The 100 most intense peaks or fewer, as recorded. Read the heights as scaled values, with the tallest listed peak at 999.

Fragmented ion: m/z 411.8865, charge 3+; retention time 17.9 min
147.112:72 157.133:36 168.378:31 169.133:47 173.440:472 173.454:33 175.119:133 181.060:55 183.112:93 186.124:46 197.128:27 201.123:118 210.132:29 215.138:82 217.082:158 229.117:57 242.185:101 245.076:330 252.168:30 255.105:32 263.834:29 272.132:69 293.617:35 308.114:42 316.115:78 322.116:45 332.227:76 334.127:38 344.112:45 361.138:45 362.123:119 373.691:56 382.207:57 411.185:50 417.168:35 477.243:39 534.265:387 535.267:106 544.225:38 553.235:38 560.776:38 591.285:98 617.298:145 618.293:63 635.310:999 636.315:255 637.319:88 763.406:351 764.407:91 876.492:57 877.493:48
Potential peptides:
#1 LDELKTGSTNR | 99%
PTMs: none | Calculated mass: 1232.6361 Da | Bonds covered: 8 of 10 | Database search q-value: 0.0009 | Source protein: Tagatose-6-phosphate kinase (fruK, Q185E1) | Precursor neutral mass: 1232.638 Da | Order not shown by the fragments: S8-N10
Peak annotations: {"175.119": "y1", "477.243": "y4", "534.265": "y5", "635.310": "y6", "763.406": "y7", "382.207": "y7++", "876.492": "y8", "560.776": "y10++", "229.117": "b2", "272.132": "y2-NH3", "617.298": "y6-H2O", "618.293": "y6-NH3", "373.691": "y7-NH3++", "201.123": "a2", "217.082": "int(DE-CO)", "242.185": "int(LK)", "245.076": "int(DE)", "535.267": "y5 M+1", "636.315": "y6 M+1", "637.319": "y6 M+2", "764.407": "y7 M+1", "877.493": "y8 M+1"}

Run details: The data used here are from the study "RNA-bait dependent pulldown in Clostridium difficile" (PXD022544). The biological source of the sample is Clostridioides difficile 630. Experimental condition: strain: 630; material: cell lysate; extract: RNA-bait pull-down eluate (streptavidin beads). The proteins were cleaved with trypsin. Which instrument and fragmentation? Orbitrap Fusion and HCD.